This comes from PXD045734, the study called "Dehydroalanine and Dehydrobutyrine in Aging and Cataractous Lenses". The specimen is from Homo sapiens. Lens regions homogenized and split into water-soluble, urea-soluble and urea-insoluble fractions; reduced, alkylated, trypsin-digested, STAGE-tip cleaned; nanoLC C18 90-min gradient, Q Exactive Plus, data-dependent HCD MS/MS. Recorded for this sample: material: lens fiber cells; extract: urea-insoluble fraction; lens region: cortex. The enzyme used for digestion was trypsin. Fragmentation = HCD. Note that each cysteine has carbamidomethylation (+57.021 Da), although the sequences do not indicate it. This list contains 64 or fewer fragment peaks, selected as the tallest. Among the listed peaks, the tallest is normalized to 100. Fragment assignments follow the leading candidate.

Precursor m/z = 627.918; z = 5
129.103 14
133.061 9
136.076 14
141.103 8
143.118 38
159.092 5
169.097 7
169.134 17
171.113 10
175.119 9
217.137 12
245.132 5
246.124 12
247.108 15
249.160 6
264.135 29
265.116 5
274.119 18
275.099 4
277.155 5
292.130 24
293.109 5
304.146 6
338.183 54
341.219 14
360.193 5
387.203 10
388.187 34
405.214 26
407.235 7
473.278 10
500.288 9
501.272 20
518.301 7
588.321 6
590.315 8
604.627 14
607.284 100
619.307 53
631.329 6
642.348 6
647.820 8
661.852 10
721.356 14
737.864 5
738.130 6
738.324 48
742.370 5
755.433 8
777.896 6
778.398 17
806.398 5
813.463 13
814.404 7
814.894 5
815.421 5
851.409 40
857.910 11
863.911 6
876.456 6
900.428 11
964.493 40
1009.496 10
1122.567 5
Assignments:
175.119	y1
813.463	y7
407.235	y7^2+
588.321	y11^2+
661.852	y12^2+
806.398	y15^2+
863.911	y16^2+
1009.496	y18^2+
171.113	b2
473.278	b8^2+
143.118	a2
136.076	immonium Y
Leading candidate: GLQYLLEKGDYKDSSDFGAPHPQVQSVR picked at isotope +1, 75%; alternatively GLQ[Deamidated]YLLEKGDYKDSSDFGAPHPQVQSVR, 5%
Protein: Beta-crystallin B2 (CRYBB2, P43320)
Location: 161-188
Species: Homo sapiens